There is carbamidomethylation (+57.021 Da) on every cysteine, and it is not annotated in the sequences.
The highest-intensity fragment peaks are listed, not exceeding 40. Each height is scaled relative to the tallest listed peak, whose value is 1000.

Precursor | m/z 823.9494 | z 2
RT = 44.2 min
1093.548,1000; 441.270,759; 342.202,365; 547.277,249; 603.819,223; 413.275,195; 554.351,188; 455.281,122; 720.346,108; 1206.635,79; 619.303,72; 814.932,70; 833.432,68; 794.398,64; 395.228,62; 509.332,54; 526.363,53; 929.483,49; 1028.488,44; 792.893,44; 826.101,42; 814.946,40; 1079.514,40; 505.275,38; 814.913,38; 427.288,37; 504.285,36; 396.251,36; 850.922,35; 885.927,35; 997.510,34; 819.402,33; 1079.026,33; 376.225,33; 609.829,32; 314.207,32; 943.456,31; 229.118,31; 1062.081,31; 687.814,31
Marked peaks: 619.30 (y5); 720.35 (y6 +T); 833.43 (y7 +L); 1093.55 (y9 +PY); 547.28 (y9++); 1206.64 (y10 +L); 603.82 (y10++); 229.12 (b2 +LD); 342.20 (b3 +L); 441.27 (b4 +V); 554.35 (b5 +L); 314.21 (a3); 413.28 (a4); 814.95 (precursor-H2O++)
ID: LDLVLPYLTDTIDR (0.99)
PTMs: none; Formula: C75H123N17O24; Calculated monoisotopic mass: 1645.8927 Da; Precursor error: -5.1 ppm; Matched intensity: 75%; Cleavages seen: 7 of 13; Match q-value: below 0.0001; Observed mass: 1645.884 Da; Order not fixed by the main ion series: L1-D2, P6-Y7, D10-R14

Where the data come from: The origin of the sample is Flavobacterium sp. F52. Conditions of this sample: strain: DSM2064 (UW101); material: whole cells; medium: minimal A medium with xyloglucan. The digesting enzyme was trypsin. Instrument for these spectra: Orbitrap Fusion.